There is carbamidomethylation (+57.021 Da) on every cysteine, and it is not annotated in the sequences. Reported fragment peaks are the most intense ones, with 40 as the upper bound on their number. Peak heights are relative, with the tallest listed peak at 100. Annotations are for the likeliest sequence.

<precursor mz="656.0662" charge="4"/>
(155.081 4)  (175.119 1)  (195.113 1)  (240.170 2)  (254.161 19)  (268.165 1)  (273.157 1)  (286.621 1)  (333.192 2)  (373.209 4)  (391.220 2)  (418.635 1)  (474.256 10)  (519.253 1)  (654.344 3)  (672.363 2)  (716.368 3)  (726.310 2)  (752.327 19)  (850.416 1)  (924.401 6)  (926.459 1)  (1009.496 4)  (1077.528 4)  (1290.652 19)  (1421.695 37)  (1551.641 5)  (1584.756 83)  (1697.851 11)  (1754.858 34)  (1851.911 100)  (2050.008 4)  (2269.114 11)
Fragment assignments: 155.08 is internal PG | 175.12 is y(1) | 254.16 is b(2) | 268.17 is internal PGI | 273.16 is y(5)^2+ | 286.62 is b(4)^2+ | 373.21 is b(3)-H2O | 391.22 is b(3) | 474.26 is b(4)-H3PO4 | 519.25 is b(9)^2+ | 672.36 is b(6)-H3PO4 | 716.37 is y(8) | 752.33 is b(6)-H2O | 924.40 is b(8) | 926.46 is y(18)^2+ | 1077.53 is y(11) | 1290.65 is y(13) | 1421.70 is y(14) | 1584.76 is y(15) | 1697.85 is y(16) | 1754.86 is y(17) | 1851.91 is y(18) | 2050.01 is y(20)
Call: RPHT(+79.97)PTPGIYMGRPTYGGGPSVSR, probability 98%
Modified residues: phosphorylation on T4
Theoretical neutral mass: 2620.2370 Da
Precursor mass error: -0.5 ppm
Intensity explained: 92%
Bonds covered: 13 of 23
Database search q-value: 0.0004
Measured neutral mass: 2620.236 Da
Order not shown by the fragments: R1-P2, P5-T6, G12-R13, P14-Y16, P20-S23

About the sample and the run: The analysed material came from Carassius carassius. Conditions of this sample: material: brain; extract: phosphopeptides (TiO2 enrichment). Digest: trypsin. The peptides were measured on Q Exactive.